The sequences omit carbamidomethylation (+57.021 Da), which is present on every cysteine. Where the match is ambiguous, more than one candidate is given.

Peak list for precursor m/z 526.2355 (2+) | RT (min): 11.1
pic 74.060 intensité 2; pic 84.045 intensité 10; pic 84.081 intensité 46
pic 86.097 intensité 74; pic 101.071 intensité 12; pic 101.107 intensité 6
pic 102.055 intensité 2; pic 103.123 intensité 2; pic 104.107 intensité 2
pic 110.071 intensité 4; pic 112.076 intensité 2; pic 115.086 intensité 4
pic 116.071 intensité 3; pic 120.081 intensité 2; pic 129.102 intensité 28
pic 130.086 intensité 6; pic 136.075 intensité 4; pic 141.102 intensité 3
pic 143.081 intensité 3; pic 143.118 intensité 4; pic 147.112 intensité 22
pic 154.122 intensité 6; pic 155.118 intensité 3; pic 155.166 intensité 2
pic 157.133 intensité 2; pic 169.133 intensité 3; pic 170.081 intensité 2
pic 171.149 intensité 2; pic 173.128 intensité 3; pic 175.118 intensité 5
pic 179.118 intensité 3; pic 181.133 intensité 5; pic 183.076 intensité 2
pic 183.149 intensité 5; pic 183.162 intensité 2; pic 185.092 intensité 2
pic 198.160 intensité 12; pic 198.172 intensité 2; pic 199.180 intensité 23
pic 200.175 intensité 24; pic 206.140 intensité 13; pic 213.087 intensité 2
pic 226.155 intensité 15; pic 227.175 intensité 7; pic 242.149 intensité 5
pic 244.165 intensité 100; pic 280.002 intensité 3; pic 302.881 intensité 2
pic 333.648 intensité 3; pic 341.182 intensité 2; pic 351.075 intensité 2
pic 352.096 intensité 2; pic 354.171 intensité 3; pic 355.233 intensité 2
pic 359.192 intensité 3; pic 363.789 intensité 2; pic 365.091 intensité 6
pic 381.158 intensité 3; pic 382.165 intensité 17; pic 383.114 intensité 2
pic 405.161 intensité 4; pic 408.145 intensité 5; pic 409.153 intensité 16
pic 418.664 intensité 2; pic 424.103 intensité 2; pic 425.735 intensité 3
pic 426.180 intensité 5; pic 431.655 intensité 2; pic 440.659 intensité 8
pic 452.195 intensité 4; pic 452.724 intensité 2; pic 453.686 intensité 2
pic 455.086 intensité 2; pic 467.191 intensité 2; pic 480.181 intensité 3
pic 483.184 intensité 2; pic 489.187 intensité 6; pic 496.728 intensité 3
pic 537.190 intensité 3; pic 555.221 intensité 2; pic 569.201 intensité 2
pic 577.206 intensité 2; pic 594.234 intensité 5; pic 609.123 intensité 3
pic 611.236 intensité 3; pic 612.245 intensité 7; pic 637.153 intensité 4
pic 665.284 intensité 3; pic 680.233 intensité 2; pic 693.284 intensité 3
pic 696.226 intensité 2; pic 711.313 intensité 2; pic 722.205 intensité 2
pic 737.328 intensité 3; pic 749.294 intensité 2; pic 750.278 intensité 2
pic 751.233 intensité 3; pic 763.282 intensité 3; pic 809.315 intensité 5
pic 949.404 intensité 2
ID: ILQEGVDPK with an iron(III) ion in place of three protons (+52.911 Da); the site is not settled (probable, 90%)
Protein match: Trifunctional enzyme subunit alpha, mitochondrial (Hadha, Q8BMS1); Position in protein: 561-569; Observed mass: 1050.456 Da
Marked peaks:
ion	m/z
y2	244.165
immonium L/I	86.097
immonium K-NH3	84.081
y1-H2O	129.102
a2	199.180
y1	147.112
y2-H2O	226.155
immonium Q	101.071
immonium Q-NH3	84.045
b2	227.175
y1-NH3	130.086
immonium K	101.107
y3	359.192
b6	693.284
a6	665.284
b4	537.190
internal-LQE[Cation:Fe]	424.103
b3	355.233
y3-H2O	341.182

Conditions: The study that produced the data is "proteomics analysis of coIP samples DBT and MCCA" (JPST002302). Organism: Mus musculus. Recorded for this sample: genotype: wild type; treatment: IgG control pull-down. For digestion, trypsin was used. Acquisition details: instrument Q Exactive, fragmentation HCD.